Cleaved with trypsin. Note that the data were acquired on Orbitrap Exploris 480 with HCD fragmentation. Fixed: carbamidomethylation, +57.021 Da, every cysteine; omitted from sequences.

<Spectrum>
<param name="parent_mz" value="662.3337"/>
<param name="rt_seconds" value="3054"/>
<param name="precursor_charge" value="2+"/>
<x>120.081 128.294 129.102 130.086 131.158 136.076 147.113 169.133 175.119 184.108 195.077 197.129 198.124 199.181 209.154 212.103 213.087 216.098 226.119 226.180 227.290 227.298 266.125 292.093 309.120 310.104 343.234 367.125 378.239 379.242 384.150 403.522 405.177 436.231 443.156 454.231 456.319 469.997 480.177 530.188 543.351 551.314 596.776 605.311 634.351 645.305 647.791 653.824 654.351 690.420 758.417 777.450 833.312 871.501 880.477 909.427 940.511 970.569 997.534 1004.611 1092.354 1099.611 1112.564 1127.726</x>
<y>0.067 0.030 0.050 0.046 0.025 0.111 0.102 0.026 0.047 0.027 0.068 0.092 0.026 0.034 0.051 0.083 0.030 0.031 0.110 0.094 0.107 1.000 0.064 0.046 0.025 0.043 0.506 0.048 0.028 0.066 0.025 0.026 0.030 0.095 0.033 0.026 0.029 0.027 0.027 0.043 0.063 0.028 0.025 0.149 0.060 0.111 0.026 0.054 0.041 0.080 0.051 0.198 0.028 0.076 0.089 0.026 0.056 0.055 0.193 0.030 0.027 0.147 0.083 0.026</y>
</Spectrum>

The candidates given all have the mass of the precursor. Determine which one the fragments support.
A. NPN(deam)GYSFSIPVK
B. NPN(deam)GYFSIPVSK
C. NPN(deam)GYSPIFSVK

A = NPN(deam)GYSFSIPVK. b and y ions that find a matching peak: 12 for A, 9 for B and 9 for C.

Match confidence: very strong
Fragment matches:
ion	m/z
imm F	120.081
y_1-H2O	129.102
y_1-NH3	130.086
imm Y	136.076
y_1	147.113
int(PV-CO)	169.133
a_2	184.108
b_2-NH3	195.077
int(PV)	197.129
b_2	212.103
int(PN(deam))	213.087
b_3-H2O	309.120
b_3-NH3	310.104
y_3	343.234
b_4-NH3	367.125
b_4	384.150
y_4	456.319
b_5-NH3	530.188
y_5	543.351
y_11++	605.311
precursor-NH3++	653.824
y_6	690.420
y_7	777.450
y_8	940.511
y_9	997.534
y_10	1112.564